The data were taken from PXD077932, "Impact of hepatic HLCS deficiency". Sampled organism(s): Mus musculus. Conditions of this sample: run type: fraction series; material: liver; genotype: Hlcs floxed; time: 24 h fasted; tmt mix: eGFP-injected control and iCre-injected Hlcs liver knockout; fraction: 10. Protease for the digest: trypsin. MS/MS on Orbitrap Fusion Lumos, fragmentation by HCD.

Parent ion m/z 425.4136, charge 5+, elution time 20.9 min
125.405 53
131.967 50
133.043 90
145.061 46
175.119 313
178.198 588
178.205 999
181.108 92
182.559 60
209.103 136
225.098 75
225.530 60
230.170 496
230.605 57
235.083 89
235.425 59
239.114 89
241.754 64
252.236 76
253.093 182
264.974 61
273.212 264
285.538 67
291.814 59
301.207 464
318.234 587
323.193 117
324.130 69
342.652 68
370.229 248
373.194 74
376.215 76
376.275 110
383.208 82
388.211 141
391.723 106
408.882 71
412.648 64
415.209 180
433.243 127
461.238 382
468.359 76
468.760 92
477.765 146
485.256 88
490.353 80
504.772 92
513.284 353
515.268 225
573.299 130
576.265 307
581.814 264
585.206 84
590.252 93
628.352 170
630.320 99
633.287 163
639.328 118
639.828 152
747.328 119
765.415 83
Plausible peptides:
1. [+229.1629]-AC[+57.0215]DGNVDHAATHISNRR, probability 0.99
Modified residues: a TMT 6/10/11-plex tag on the N-terminus and carbamidomethylation on C2
Precursor mass error: +1.3 ppm
Matched intensity: 57%
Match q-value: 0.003
Precursor neutral mass: 2122.032 Da
Ions assigned:
- y1+, 175.12
- y5++, 323.19
- y6++, 391.72
- y8++, 477.77
- y9++, 513.28
- y10++, 581.81
- y10+++, 388.21
- y11++, 639.33
- b1+, 301.21
- b2+, 461.24
- b3+, 576.27
- b4+, 633.29
- b5+, 747.33
- y4-NH3+, 515.27
- y5-NH3+, 628.35
- y6-NH3+, 765.42
- y6-NH3++, 383.21
- y8-H2O++, 468.76
- y9-NH3++, 504.77
- y10-NH3++, 573.30
- y11-H2O++, 630.32
- a1+, 273.21
- a2+, 433.24
- internal HA-CO, 181.11
- internal HA, 209.10
- internal DH-CO, 225.10
- internal TH, 239.11
- internal DH, 253.09
- internal DHA, 324.13
- imm. C(cam), 133.04
- intact tag, 230.17
- y11++ isotope, 639.83